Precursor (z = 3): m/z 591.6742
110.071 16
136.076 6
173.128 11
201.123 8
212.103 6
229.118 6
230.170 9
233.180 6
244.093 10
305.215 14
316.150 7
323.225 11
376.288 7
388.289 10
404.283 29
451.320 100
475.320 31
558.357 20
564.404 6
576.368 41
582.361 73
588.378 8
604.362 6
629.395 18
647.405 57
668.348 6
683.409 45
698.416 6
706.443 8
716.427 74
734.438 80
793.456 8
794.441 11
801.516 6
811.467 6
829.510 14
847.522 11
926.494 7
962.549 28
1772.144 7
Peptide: (+304.21)-VATASLDQTMK(+304.21)
Confidence: 0.99
Modifications: a TMTpro tag on the N-terminus and a TMTpro tag on K11
Elemental formula: C64[13C]14H135N15[15N]4O24S
Error: +0.5 ppm
Cleavages seen: 10 of 10
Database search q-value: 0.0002
Protein's organism: Rattus norvegicus
Order not fixed by the main ion series: none
Matched peaks:
- int(SL-CO), 173.128
- int(SL), 201.123
- int(LD), 229.118
- int(DQ), 244.093
- cleaved tag, 305.215
- int(SLD), 316.150
- a1, 376.288
- b1, 404.283
- y1, 451.320
- b2, 475.320
- b3-H2O, 558.357
- b3, 576.368
- y2, 582.361
- b4-H2O, 629.395
- b4, 647.405
- y3, 683.409
- a5, 706.443
- b5-H2O, 716.427
- b5, 734.438
- y4-H2O, 793.456
- y4-NH3, 794.441
- y4, 811.467
- b6-H2O, 829.510
- b6, 847.522
- y5, 926.494
- b7, 962.549

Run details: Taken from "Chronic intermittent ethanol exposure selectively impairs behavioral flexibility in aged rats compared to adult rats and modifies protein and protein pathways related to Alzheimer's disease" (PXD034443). The specimen is from Rattus norvegicus. Sample conditions: material: hippocampus; time: aged (70 weeks old at start); tmt mix: ethanol gavage and water gavage rats; fraction: 6. Proteins were cut into peptides with trypsin. Note that the instrument was Q Exactive HF.